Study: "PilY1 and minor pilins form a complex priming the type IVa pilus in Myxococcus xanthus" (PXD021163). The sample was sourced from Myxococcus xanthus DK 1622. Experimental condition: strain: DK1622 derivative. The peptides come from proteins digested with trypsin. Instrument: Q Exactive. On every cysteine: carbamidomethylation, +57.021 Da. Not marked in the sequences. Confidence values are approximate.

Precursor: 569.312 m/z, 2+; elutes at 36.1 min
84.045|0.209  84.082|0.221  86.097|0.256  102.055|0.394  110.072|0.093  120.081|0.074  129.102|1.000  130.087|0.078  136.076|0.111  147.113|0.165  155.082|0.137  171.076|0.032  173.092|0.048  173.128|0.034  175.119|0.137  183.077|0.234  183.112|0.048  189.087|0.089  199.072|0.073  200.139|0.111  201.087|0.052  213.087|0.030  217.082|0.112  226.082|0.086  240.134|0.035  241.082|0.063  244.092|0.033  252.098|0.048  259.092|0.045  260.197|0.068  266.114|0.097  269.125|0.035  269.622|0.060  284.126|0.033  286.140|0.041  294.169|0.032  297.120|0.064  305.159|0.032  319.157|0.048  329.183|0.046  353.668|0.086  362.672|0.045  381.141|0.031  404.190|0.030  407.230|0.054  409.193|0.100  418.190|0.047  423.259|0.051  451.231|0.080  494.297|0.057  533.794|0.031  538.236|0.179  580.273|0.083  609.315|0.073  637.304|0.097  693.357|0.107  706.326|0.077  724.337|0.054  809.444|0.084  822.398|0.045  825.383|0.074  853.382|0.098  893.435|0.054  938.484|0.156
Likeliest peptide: AKESLDAYLK
Match confidence: very strong
Calculated mass: 1136.6077 Da; Intensity explained: 48%; Protein: Carbamoyl phosphate synthase small chain (carA, Q1D6L7); Organism: Myxococcus xanthus; Order not shown by the fragments: S4-D6
Fragment annotation: y1 (147.113), y2 (260.197), y3 (423.259), y4 (494.297), y7 (809.444), y8 (938.484), y9(2+) (533.794), b2 (200.139), b3 (329.183), y1-18 (129.102), y1-17 (130.087), b2-17 (183.112), immonium E-18 (84.045), immonium K-17 (84.082), immonium L/I (86.097), immonium E (102.055), immonium Y (136.076)
Further peaks fit a co-eluting peptide: ENAELEFER [z=2] - y1 (175.119), b2 (244.092), y3 (451.231), y4 (580.273), y5 (693.357), y6 (822.398), y7 (893.435)